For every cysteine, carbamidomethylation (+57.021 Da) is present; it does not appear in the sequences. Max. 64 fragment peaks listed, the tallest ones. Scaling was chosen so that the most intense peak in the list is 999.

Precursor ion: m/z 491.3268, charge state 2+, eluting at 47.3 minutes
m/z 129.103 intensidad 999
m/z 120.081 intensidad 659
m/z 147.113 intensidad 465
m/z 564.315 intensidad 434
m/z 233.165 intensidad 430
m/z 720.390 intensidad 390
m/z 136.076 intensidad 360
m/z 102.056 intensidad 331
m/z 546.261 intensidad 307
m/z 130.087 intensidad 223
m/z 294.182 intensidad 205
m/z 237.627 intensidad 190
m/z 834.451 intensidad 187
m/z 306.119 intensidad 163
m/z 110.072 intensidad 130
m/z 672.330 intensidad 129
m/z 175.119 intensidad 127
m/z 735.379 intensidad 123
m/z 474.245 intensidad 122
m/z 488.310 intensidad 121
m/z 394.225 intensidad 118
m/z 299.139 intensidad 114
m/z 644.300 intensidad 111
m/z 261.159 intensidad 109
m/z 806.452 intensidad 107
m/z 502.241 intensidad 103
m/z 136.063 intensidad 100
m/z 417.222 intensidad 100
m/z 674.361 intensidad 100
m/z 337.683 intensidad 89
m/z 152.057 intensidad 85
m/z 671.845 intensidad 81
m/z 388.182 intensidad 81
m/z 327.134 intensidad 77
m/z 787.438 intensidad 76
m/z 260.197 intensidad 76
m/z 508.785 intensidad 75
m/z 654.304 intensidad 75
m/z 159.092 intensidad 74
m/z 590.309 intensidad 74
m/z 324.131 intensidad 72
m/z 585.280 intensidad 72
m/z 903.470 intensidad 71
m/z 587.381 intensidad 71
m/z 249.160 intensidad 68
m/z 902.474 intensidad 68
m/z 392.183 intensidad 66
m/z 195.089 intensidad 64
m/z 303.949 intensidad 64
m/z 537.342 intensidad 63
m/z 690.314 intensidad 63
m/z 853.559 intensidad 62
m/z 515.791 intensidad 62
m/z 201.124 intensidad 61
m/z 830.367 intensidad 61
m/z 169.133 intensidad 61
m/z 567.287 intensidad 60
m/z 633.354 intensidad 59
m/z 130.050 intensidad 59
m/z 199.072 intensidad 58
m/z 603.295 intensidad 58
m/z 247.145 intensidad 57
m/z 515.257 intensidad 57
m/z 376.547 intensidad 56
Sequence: KALNPVLVK
ID confidence: 0.90
Elemental formula: C46H84N12O11 | Bond coverage: 2 of 8 | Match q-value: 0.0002 | Neutral mass: 980.639 Da
What each peak is: y1-H2O at 129.103; y1-NH3 at 130.087; y1 at 147.113; y8 at 853.559
Likely co-fragmented peptide: KYYLDLKENQR, charge 3, m/z 490.60; its peaks: y1 at 175.119; y3 at 417.222; y4 at 546.261; y5 at 674.361; y6 at 787.438; y7 at 902.474

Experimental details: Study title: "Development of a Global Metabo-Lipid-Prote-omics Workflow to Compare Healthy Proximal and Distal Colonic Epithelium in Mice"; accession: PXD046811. Sample organism: Mus musculus. Sample conditions: genotype: wild type; health: healthy. The proteins underwent trypsin digestion. Mass spectrometer: Q Exactive HF-X. Fragmentation method: HCD.